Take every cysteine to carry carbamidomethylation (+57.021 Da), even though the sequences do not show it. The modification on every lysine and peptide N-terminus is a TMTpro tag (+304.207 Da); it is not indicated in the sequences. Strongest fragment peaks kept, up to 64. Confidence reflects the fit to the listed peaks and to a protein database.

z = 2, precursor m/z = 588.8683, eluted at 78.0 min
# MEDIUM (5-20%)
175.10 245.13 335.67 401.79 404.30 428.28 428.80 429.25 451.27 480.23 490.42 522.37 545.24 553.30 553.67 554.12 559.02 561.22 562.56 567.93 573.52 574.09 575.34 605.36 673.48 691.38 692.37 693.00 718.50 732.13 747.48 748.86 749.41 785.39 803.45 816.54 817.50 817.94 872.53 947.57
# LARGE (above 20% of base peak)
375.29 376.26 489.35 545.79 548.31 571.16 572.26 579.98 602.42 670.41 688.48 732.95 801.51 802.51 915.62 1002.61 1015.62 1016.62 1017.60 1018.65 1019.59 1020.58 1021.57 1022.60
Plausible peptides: {"AILAELSR": "very strong, 99%"}
Elemental formula: C46[13C]7H94N12[15N]2O15
Matched intensity: 33%
Backbone bonds with an ion: 7 of 7
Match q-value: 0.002
Organism: Streptomyces formicae
Measured neutral mass: 1175.722 Da
Annotation: y1+ (175.10); y3+ (375.29); y5+ (575.34); y6+ (688.48); y7+ (801.51); b1+ (376.26); b2+ (489.35); b3+ (602.42); b4+ (673.48); b5+ (802.51); b6+ (915.62); b7+ (1002.61); y2-NH3+ (245.13); y6-H2O+ (670.41); parent-H2O++ (579.98); b5+ M+1 (803.45)

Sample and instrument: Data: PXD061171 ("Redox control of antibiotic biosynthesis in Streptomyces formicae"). Organism: Streptomyces formicae. Proteins were cut into peptides with trypsin. The mass spectrometer used was Orbitrap Eclipse, with CID as the fragmentation method. Low-resolution MS/MS; allow 0.5 m/z on fragment masses.